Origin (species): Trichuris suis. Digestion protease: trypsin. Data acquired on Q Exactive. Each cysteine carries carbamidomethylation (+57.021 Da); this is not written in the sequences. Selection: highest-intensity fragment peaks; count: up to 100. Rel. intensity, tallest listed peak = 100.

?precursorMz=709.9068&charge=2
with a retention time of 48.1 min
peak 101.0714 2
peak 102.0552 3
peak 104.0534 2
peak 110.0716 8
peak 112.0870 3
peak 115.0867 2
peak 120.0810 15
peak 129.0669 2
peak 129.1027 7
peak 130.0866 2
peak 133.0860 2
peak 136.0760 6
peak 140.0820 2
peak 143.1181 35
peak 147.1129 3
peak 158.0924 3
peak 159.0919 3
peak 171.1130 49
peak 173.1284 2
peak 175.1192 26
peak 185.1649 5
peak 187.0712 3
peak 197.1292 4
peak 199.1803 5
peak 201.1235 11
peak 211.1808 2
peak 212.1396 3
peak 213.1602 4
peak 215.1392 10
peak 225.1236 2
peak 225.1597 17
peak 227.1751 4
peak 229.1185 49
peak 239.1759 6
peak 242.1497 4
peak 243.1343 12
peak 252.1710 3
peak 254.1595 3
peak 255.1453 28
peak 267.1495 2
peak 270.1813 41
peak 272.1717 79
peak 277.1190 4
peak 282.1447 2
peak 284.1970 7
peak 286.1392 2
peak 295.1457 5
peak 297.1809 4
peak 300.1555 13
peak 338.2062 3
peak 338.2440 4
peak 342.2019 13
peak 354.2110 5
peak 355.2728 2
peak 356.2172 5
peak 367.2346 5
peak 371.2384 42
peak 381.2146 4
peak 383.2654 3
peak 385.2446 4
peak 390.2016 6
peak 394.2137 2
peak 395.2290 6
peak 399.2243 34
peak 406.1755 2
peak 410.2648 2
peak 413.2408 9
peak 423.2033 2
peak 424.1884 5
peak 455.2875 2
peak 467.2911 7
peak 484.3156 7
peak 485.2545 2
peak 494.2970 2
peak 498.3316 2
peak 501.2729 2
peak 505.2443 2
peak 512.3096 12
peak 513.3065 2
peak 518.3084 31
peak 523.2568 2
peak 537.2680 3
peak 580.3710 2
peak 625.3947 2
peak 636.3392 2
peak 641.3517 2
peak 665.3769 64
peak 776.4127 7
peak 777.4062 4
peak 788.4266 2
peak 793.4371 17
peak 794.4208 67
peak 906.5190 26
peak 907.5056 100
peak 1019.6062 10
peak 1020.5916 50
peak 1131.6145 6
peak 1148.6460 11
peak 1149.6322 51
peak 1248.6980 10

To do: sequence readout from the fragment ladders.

The precursor appears at m/z 709.9068 with charge 2+; its neutral mass is 1417.799 Da.

y series, reading in from the C-terminus, initial value water plus a proton (19.018):
y1 175.1192: +156.1014 = R
y2 272.1717: +97.0525 = P
y3 371.2384: +99.0667 = V
y4 518.3084: +147.0700 = F
y5 665.3769: +147.0685 = F
y6 794.4208: +129.0439 = tentatively E
y7 907.5056: +113.0848 = L/I
y8 1020.5916: +113.0860 = L/I
y9 1149.6322: +129.0406 = E
y10 1248.6980: +99.0658 = V
Gap from the last y ion to MH+: 170.11 = possibly A + V, or G + L/I (order not shown)

b-ion series, N-terminus onward, starting at 1.007 (a proton):
b2 171.1130: +170.1057 = possibly A + V, or G + L/I (order not shown)
b3 270.1813: +99.0683 = V
b4 399.2243: +129.0430 = E
b5 512.3096: +113.0853 = L/I
b6 625.3947: +113.0851 = L/I

Sequence with mass gaps: (170.1057 Da)VELL(129.0439 Da)FFVPR. Any L could be I.

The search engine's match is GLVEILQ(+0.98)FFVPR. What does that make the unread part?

170.1057 = GL (calculated 170.106)
129.0439 = Q(+0.98) (calculated 129.043)
Peptide mass: 1417.797 Da (calculated).

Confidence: confident, 99%
Identified fragments: [(907.5056, "y7"), (272.1717, "y2"), (794.4208, "y6"), (665.3769, "y5"), (1149.6322, "y9"), (1020.5916, "y8"), (229.1185, "VE internal"), (171.1130, "b2"), (371.2384, "y3"), (270.1813, "b3"), (143.1181, "a2"), (399.2243, "b4"), (518.3084, "y4"), (255.1453, "y2-NH3"), (175.1192, "y1"), (120.0810, "immonium F"), (342.2019, "LVE internal"), (243.1343, "EI internal"), (512.3096, "b5"), (201.1235, "VE-CO internal"), (215.1392, "EI-CO internal"), (1248.6980, "y10"), (484.3156, "a5"), (390.2016, "LQ(+0.98)F internal"), (1131.6145, "y9-H2O"), (354.2110, "y3-NH3"), (185.1649, "LV-CO internal"), (424.1884, "Q(+0.98)FF internal"), (199.1803, "IL-CO internal"), (356.2172, "EIL internal"), (295.1457, "FF internal"), (213.1602, "LV internal"), (227.1751, "IL internal"), (381.2146, "b4-H2O"), (197.1292, "VP internal"), (277.1190, "Q(+0.98)F internal"), (112.0870, "immonium R-NH3"), (338.2062, "EIL-H2O internal"), (254.1595, "y2-H2O"), (158.0924, "y1-NH3"), (252.1710, "b3-H2O"), (537.2680, "LQ(+0.98)FF internal"), (102.0552, "immonium E"), (494.2970, "b5-H2O"), (225.1236, "EI-H2O internal"), (394.2137, "FFV internal"), (523.2568, "Q(+0.98)FFV internal"), (267.1495, "FF-CO internal"), (625.3947, "b6"), (455.2875, "LVEI internal")]